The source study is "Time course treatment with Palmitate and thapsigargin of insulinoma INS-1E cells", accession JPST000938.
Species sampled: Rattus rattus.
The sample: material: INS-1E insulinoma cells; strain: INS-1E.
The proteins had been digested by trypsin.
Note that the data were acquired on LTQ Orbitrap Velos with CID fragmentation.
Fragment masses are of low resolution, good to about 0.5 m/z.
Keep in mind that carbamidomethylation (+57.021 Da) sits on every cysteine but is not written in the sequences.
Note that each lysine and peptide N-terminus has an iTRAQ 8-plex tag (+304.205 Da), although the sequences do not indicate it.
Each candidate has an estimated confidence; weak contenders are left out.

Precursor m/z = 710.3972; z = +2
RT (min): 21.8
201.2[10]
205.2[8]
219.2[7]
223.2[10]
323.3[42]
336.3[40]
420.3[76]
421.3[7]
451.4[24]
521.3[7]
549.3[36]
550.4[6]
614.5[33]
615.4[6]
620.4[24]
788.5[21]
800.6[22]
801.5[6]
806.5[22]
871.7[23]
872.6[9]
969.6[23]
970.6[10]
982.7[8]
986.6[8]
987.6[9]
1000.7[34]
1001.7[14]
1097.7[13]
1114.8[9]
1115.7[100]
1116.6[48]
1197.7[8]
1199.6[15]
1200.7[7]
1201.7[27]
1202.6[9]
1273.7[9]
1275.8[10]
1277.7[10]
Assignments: y1+ at 451.4; y2+ at 614.5; y4+ at 800.6; y5+ at 871.7; y6+ at 1000.7; b1+ at 420.3; b2+ at 549.3; b3+ at 620.4; b5+ at 806.5; b6+ at 969.6; y6-H2O+ at 982.7; b5-H2O+ at 788.5; a2+ at 521.3; b1+ iso1 at 421.3; b2+ iso1 at 550.4; y2+ iso1 at 615.4; y4+ iso1 at 801.5; y5+ iso1 at 872.6; b6+ iso1 at 970.6; y6+ iso1 at 1001.7
Ranking:
- DEASVYK (secure, 99%)
Modifications: only the fixed ones | Precursor mass error: -4.8 ppm | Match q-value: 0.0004 | Precursor neutral mass: 1418.780 Da